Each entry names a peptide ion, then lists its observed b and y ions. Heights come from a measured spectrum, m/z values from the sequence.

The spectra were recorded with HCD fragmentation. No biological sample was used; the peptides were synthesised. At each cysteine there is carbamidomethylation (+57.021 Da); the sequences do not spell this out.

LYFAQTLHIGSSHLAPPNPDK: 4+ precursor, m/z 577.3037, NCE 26
147.113:20 "y1"
262.140:3 "y2"
277.155:220 "b2"
334.174:40 "y6 2+"
359.189:36 "y10 3+"
359.193:36 "y3"
424.223:16 "b3"
473.235:5 "y4"
485.917:3 "b13 3+"
490.588:9 "y14 3+"
494.764:15 "y9 2+"
495.260:14 "b4"
538.280:4 "y10 2+"
544.300:3 "b9 2+"
547.291:6 "b15 3+"
561.965:10 "y16 3+"
570.288:19 "y5"
581.796:10 "y11 2+"
604.651:65 "y17 3+"
610.307:37 "y12 2+"
623.319:7 "b5"
628.331:208 "y18 3+"
666.849:32 "y13 2+"
667.341:260 "y6"
677.353:999 "y19 3+"
682.358:128 "b19 3+"
724.366:5 "b6"
728.373:27 "b13 2+"
731.708:195 "y20 3+"
735.378:97 "y14 2+"
738.378:126 "y7"
784.915:3 "b14 2+"
791.920:42 "y15 2+"
820.433:6 "b15 2+"
837.451:8 "b7"
842.444:87 "y16 2+"
851.462:42 "y8"
868.960:2 "b16 2+"
906.474:43 "y17 2+"
941.992:43 "y18 2+"
974.507:6 "b18 2+"
974.509:6 "b8"
1015.526:3 "y19 2+"
1162.585:3 "y11"
1219.607:7 "y12"

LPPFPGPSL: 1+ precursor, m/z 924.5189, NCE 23
211.144:31 "b2"
308.197:14 "b3"
316.187:17 "y3"
373.208:8 "y4"
455.265:69 "b4"
470.261:999 "y5"
552.318:28 "b5"
609.340:45 "b6"
617.329:16 "y6"
706.392:11 "b7"
714.382:243 "y7"
793.424:42 "b8"
811.435:395 "y8"

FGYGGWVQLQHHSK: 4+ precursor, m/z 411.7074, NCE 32
147.113:999 "y1"
205.097:301 "b2"
234.145:492 "y2"
371.204:734 "y3"
375.206:234 "y6 2+"
425.182:101 "b4"
439.236:261 "y7 2+"
482.203:179 "b5"
488.770:533 "y8 2+"
508.263:869 "y4"
636.321:329 "y5"
638.831:137 "y11 2+"
668.283:330 "b6"
749.405:572 "y6"
877.464:64 "y7"
976.532:62 "y8"

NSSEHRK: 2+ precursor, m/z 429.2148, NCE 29
147.113:296 "y1"
202.082:457 "b2"
303.214:116 "y2"
328.677:498 "y5 2+"
372.193:777 "y6 2+"
440.273:504 "y3"
569.315:410 "y4"
656.347:999 "y5"
711.317:105 "b6"
743.379:311 "y6"

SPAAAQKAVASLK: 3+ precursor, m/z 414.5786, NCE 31
147.113:648 "y1"
185.092:263 "b2"
256.129:123 "b3"
260.197:220 "y2"
327.166:83 "b4"
347.229:258 "y3"
358.737:51 "y7 2+"
363.201:23 "b8 2+"
398.203:55 "b5"
418.266:493 "y4"
448.253:26 "b10 2+"
458.285:220 "y9 2+"
493.803:416 "y10 2+"
517.334:409 "y5"
529.322:999 "y11 2+"
577.848:234 "y12 2+"
588.372:646 "y6"
716.466:169 "y7"
725.394:25 "b8"
844.525:52 "y8"
915.562:42 "y9"
986.599:33 "y10"